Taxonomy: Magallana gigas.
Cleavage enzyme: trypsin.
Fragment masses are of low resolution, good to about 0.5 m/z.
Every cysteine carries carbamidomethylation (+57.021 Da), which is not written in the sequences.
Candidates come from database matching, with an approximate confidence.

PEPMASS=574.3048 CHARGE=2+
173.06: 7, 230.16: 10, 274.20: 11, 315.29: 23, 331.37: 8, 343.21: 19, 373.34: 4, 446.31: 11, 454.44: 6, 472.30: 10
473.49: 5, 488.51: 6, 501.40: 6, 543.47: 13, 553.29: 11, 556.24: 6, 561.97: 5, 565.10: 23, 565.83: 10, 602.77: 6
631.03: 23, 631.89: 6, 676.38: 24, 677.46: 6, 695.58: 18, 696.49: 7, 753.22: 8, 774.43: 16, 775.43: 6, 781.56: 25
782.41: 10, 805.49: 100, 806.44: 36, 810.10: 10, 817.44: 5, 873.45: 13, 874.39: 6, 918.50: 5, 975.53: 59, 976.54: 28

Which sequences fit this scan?
TAGIEVMDIAK
How sure: firm

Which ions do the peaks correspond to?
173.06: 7 b2, 230.16: 10 b3, 274.20: 11 ?, 315.29: 23 a4, 331.37: 8 y3, 343.21: 19 b4, 373.34: 4 ?, 446.31: 11 y4, 454.44: 6 ?, 472.30: 10 b5
473.49: 5 ?, 488.51: 6 y9²⁺, 501.40: 6 ?, 543.47: 13 ?, 553.29: 11 b6-H2O, 556.24: 6 ?, 561.97: 5 ?, 565.10: 23 ?, 565.83: 10 ?, 602.77: 6 ?
631.03: 23 ?, 631.89: 6 ?, 676.38: 24 y6, 677.46: 6 y6 13C, 695.58: 18 ?, 696.49: 7 ?, 753.22: 8 ?, 774.43: 16 ?, 775.43: 6 ?, 781.56: 25 ?
782.41: 10 ?, 805.49: 100 y7, 806.44: 36 y7 13C, 810.10: 10 ?, 817.44: 5 b8, 873.45: 13 ?, 874.39: 6 ?, 918.50: 5 y8, 975.53: 59 y9, 976.54: 28 y9 13C

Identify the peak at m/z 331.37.
The peak at m/z 331.37 is the ion y3, which here means the last 3 residues (IAK), charge 1+.